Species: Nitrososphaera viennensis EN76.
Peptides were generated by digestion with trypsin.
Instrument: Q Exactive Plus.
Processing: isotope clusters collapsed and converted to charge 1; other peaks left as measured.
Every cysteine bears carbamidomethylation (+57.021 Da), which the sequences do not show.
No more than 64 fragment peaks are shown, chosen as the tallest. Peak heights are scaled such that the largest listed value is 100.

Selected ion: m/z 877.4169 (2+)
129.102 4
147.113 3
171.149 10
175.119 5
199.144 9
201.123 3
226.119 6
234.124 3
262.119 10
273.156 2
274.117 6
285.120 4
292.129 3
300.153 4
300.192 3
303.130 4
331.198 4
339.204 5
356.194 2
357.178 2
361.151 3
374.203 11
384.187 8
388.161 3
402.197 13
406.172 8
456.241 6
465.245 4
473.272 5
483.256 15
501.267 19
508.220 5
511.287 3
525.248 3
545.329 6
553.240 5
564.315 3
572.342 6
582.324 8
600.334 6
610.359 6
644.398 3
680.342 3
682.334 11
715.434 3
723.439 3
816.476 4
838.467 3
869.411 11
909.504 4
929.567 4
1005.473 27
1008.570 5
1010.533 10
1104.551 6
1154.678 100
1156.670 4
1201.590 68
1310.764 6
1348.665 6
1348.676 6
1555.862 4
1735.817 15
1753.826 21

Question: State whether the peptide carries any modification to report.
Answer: Negative.

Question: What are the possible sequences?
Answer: GSFNFPVHWASMFAR
ID confidence: 0.99

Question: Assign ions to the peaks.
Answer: y1 175.119 | b3-H2O 274.117 | b3 292.129 | b4-H2O 388.161 | b4 406.172 | a5 525.248 | b5 553.240 | y6 682.334 | y8 1005.473 | y9 1104.551 | y10 1201.590 | y11 1348.665 | p 1753.826

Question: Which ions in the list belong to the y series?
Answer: y1, y6, y8, y9, y10 and y11.

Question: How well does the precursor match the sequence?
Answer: That is an error of -0.1 ppm, since the calculated m/z is 877.4170.